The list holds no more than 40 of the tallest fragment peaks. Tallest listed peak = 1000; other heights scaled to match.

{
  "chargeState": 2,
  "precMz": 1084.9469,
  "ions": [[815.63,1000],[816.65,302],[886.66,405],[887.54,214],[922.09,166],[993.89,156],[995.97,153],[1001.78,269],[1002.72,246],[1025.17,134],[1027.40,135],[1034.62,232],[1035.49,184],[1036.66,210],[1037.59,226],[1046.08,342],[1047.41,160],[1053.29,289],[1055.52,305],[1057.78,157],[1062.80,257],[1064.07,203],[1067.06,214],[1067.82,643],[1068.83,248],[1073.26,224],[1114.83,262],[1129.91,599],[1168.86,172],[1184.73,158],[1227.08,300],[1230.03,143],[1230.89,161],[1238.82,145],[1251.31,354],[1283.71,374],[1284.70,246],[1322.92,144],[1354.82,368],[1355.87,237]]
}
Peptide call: SDESDSGDFDLDAPGDGGVSAR
ID confidence: 0.60
Lower-ranked matches: none of these (prob. 0.40)
Neutral mass: 2167.879 Da
Peak annotations: y(9)+ = 815.63, y(9)+ M+1 = 816.65, y(10)+ = 886.66, y(10)+ M+1 = 887.54, y(11)+ = 1001.78, b(10)-H2O+ = 1037.59, b(10)+ = 1055.52, y(12)+ = 1114.83, b(12)+ = 1283.71, b(12)+ M+1 = 1284.70, b(13)+ = 1354.82, b(13)+ M+1 = 1355.87

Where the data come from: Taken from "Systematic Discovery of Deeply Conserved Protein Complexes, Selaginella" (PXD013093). Material from Selaginella moellendorffii was analysed. The sample: run type: fraction series; material: green tissue; extract: native protein extract, size exclusion chromatography; fraction: SEC fraction 06. The proteins underwent trypsin digestion. For these measurements the instrument was Orbitrap Fusion Lumos. Fragment m/z values are accurate only to about 0.5.